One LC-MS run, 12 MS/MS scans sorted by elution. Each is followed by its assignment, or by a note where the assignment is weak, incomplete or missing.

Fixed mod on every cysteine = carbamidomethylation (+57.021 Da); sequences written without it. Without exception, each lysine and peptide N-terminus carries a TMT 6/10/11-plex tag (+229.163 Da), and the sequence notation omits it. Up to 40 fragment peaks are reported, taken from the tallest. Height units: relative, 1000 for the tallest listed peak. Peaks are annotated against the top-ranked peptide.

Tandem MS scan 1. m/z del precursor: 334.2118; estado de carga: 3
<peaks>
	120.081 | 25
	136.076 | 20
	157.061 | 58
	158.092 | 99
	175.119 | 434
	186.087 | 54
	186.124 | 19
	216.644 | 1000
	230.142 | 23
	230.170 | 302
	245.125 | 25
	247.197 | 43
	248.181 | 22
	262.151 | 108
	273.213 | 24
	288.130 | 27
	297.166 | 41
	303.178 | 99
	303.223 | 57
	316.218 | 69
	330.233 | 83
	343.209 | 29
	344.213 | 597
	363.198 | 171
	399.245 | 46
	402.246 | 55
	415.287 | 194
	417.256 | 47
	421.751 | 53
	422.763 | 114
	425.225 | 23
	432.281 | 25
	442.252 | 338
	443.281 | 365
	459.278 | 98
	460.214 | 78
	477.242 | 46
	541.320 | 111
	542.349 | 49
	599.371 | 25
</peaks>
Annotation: 158.092: y1-NH3; 175.119: y1; 230.142: y4^2; 230.170: cleaved tag; 316.218: a1; 344.213: b1; 415.287: a2; 442.252: y4-NH3; 443.281: b2; 459.278: y4; 541.320: y5-NH3; 542.349: b3; 599.371: b4
Best candidate: NVVGARR
Match probability: 75%

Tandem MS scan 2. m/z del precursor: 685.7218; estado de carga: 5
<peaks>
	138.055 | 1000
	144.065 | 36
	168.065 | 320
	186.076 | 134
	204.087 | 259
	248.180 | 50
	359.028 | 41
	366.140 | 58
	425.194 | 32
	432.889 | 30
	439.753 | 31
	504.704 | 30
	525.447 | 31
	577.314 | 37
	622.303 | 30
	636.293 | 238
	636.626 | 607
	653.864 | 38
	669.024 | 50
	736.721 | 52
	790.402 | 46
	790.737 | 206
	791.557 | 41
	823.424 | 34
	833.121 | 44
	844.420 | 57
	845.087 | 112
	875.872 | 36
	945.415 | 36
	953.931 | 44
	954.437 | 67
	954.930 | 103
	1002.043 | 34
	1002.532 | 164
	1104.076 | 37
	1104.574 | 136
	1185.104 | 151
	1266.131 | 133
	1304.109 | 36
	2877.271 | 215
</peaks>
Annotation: none made
Best candidate: unidentified

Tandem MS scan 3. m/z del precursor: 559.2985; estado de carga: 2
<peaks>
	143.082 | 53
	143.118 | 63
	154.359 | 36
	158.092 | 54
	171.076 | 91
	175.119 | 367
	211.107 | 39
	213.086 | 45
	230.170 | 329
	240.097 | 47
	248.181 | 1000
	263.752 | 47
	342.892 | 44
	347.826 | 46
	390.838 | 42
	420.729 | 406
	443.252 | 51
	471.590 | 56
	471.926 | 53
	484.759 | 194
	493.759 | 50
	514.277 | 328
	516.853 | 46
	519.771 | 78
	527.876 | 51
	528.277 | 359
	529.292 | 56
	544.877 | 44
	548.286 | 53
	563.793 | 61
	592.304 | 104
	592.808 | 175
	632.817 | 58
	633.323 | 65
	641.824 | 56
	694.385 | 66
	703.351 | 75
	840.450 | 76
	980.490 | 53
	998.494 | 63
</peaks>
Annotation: none made
Best candidate: none found

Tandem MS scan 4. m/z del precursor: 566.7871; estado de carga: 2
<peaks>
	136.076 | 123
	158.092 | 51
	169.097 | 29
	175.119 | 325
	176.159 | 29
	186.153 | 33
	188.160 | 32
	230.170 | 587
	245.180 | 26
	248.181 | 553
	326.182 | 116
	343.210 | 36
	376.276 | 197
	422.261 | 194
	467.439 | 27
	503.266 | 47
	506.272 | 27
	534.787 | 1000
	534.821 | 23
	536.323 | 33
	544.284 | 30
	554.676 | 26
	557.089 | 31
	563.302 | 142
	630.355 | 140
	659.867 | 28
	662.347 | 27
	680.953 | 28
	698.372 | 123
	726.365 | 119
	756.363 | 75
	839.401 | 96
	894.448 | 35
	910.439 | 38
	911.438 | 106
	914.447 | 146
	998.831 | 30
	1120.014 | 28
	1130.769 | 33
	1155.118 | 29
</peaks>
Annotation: none made
Best candidate: no confident match

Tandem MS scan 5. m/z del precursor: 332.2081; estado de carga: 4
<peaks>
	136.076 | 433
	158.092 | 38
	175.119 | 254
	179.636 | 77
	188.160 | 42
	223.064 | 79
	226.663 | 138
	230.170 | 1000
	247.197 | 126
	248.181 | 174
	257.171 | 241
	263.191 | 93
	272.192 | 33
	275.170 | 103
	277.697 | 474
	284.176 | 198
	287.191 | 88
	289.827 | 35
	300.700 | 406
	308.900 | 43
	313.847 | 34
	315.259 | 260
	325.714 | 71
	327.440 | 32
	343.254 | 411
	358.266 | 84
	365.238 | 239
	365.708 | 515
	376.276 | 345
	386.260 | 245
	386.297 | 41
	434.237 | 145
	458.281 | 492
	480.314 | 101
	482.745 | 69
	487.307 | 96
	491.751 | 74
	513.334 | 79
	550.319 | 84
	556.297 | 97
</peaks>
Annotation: 136.076: imm. Y; 230.170: cleaved tag; 257.171: y2^2; 315.259: a1; 325.714: b4^2; 343.254: b1; 358.266: y1-H2O; 376.276: y1; 480.314: b2; 513.334: y2
Best candidate: IHLGYHK
Match probability: 75%

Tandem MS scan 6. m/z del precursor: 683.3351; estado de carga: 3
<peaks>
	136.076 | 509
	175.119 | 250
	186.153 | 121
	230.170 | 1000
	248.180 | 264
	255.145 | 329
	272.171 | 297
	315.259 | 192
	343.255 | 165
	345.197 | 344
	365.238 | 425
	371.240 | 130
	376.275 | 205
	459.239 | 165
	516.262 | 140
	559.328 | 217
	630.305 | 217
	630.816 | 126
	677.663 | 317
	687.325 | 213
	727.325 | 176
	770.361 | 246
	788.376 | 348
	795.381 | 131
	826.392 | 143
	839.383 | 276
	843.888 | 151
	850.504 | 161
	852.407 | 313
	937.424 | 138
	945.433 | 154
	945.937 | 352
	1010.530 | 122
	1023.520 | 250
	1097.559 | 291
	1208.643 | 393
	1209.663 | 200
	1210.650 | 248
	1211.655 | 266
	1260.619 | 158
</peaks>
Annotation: none made
Best candidate: no confident match

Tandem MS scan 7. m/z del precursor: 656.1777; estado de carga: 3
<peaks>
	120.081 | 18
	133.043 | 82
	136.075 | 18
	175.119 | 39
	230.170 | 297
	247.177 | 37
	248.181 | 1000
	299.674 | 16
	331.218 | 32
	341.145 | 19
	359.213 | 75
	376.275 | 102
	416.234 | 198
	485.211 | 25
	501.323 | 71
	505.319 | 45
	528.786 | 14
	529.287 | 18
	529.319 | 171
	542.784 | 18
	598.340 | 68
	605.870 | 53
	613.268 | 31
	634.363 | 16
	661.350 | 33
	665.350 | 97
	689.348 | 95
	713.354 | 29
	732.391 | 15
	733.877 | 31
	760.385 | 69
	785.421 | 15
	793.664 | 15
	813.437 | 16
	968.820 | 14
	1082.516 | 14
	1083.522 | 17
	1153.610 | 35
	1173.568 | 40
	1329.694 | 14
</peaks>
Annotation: none made
Best candidate: unassigned

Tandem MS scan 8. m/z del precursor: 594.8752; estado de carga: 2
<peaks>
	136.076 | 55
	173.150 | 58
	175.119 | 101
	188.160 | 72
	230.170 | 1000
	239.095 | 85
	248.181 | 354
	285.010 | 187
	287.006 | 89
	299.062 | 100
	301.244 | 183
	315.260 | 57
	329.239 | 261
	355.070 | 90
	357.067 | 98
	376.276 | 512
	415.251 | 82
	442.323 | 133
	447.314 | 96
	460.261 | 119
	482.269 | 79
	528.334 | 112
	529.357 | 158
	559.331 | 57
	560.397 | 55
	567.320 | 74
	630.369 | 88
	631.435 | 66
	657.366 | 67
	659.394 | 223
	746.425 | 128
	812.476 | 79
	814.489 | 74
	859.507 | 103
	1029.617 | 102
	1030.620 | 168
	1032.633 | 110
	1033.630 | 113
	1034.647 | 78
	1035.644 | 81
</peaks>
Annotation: none made
Best candidate: none found

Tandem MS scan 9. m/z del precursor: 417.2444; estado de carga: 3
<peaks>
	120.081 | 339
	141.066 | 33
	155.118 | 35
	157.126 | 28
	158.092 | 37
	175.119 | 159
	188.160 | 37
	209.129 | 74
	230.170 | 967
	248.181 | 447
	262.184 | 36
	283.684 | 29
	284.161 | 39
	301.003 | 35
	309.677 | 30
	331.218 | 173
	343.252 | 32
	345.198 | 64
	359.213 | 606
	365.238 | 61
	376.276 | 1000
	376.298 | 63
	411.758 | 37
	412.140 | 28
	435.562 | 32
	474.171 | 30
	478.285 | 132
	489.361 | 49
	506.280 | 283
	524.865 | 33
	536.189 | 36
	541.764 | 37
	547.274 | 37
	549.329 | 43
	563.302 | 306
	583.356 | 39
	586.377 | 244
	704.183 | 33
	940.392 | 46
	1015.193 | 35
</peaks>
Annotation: none made
Best candidate: no reliable match

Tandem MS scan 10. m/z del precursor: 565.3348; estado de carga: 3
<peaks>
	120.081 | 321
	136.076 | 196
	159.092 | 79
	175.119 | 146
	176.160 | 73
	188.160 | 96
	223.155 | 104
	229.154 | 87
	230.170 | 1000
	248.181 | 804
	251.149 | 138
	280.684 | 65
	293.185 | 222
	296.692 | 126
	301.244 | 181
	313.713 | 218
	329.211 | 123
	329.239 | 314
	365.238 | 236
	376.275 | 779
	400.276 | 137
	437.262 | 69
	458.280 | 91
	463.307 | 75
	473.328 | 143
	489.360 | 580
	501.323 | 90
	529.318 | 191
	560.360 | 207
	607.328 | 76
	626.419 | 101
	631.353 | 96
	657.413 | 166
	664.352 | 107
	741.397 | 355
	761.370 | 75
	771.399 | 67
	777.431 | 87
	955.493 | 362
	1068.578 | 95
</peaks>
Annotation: 120.081: imm. F; 136.076: imm. Y; 230.170: cleaved tag; 280.684: y3^2; 329.211: y4^2; 365.238: a1; 376.275: y1; 463.307: y2; 560.360: y3; 607.328: b3; 657.413: y4; 664.352: b4; 777.431: b5
Best candidate: YVDGLFLPPSK
Match probability: 90%

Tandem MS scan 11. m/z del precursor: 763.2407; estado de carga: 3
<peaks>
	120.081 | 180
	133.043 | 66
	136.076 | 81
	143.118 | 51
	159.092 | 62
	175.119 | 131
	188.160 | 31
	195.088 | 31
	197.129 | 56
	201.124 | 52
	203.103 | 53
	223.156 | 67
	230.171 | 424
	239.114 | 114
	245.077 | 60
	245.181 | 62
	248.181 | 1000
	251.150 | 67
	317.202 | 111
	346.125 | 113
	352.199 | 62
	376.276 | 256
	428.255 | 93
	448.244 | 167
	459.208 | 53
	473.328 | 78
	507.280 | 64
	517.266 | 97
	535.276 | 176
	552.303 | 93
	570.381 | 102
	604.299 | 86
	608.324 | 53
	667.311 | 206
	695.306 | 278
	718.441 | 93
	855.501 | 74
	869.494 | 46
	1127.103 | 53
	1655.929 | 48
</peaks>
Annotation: none made
Best candidate: none found

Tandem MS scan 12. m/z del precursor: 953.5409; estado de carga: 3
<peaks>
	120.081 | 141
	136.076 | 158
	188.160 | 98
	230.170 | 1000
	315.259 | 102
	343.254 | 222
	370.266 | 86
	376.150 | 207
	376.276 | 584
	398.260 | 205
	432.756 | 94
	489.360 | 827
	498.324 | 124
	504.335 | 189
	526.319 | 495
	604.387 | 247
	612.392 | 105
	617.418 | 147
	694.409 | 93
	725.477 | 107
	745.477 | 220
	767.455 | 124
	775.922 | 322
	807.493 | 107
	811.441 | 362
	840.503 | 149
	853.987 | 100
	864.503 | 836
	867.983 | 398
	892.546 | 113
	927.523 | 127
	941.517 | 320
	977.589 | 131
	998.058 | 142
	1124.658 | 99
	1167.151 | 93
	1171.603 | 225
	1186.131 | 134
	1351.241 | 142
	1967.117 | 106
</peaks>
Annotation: none made
Best candidate: no peptide assigned

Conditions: The specimen is from Homo sapiens. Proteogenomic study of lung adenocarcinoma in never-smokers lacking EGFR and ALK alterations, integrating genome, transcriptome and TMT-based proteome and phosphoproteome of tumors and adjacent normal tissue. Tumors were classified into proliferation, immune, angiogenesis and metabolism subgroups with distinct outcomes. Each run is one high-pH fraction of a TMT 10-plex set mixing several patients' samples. Conditions of this sample: material: lung tissue; clinical group: never-smoker lung adenocarcinoma without EGFR or ALK alteration; extract: tryptic peptides, high-pH reversed-phase fraction, global proteome; fraction: 23. Digest: trypsin. Acquired on Q Exactive with HCD.